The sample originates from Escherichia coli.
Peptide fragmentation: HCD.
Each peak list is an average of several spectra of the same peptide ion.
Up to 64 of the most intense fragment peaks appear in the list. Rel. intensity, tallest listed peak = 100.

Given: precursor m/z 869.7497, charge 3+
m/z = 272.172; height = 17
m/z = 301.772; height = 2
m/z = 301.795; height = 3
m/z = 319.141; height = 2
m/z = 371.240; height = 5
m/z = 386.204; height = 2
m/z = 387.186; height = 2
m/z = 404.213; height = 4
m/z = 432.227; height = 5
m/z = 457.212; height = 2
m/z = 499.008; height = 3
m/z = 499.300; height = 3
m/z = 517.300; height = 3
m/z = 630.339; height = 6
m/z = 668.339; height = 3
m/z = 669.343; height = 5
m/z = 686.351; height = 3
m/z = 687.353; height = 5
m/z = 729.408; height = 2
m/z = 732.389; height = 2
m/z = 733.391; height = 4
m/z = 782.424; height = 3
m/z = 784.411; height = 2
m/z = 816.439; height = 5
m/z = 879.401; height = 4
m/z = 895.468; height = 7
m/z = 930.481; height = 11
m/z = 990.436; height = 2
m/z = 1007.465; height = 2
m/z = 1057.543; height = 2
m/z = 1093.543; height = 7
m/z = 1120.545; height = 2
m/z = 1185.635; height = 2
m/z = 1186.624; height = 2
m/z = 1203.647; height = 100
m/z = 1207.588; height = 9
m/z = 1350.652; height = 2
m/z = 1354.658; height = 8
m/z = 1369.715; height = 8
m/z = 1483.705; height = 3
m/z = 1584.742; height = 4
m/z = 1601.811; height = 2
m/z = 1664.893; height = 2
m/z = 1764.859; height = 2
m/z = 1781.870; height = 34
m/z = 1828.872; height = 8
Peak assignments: 272.172 [y2 +PR], 371.240 [y3 +V], 499.300 [y4 +Q], 630.339 [y5 +M], 729.408 [y6 +V], 816.439 [y7 +S], 930.481 [y8 +N], 1093.543 [y9 +Y], 1207.588 [y10 +N], 1354.658 [y11 +F], 1483.705 [y12 +E]
Ranking:
1) DEVVKKLMT(ph)EFNYNSVMQVPR, 99%
Monoisotopic mass: 2606.2274 Da; Cleavages seen: 11 of 20; Protein: Large ribosomal subunit protein uL5 (rplE, P62399); Protein positions: 10-30; Organism: Escherichia coli